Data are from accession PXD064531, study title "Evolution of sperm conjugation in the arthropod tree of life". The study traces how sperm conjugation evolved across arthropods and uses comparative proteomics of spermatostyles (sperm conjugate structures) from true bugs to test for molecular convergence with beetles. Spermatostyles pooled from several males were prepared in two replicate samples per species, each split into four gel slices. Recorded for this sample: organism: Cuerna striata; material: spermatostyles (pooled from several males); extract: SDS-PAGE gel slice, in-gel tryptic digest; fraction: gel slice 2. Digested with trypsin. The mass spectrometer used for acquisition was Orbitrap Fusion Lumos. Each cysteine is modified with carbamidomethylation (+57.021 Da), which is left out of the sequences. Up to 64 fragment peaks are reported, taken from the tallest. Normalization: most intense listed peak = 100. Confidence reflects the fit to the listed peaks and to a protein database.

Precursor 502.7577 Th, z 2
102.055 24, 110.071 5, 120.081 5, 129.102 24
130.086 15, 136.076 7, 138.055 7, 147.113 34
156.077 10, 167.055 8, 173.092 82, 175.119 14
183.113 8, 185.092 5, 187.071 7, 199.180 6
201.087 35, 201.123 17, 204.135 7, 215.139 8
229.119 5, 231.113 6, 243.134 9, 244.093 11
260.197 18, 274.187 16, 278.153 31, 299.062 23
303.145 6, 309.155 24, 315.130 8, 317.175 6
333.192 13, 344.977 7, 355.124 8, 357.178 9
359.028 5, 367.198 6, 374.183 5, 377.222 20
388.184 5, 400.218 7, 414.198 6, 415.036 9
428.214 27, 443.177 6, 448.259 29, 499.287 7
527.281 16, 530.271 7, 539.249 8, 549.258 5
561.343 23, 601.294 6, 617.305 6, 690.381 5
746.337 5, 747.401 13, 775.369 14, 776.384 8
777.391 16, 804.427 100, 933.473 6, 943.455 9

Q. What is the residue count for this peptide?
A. The peptide has 10 residues.

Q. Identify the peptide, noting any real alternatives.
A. AEGGEIAVMK
Confidence: secure

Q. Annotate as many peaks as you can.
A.
m/z 102.055: imm. E
m/z 129.102: y1-H2O
m/z 130.086: y1-NH3
m/z 147.113: y1
m/z 173.092: a2
m/z 187.071: EG internal
m/z 201.087: b2
m/z 215.139: EI-CO internal
m/z 243.134: EI internal
m/z 244.093: EGG internal
m/z 278.153: y2
m/z 315.130: b4
m/z 357.178: GGEI internal
m/z 377.222: y3
m/z 448.259: y4
m/z 539.249: b6-H2O
m/z 561.343: y5
m/z 690.381: y6
m/z 747.401: y7
m/z 804.427: y8
m/z 933.473: y9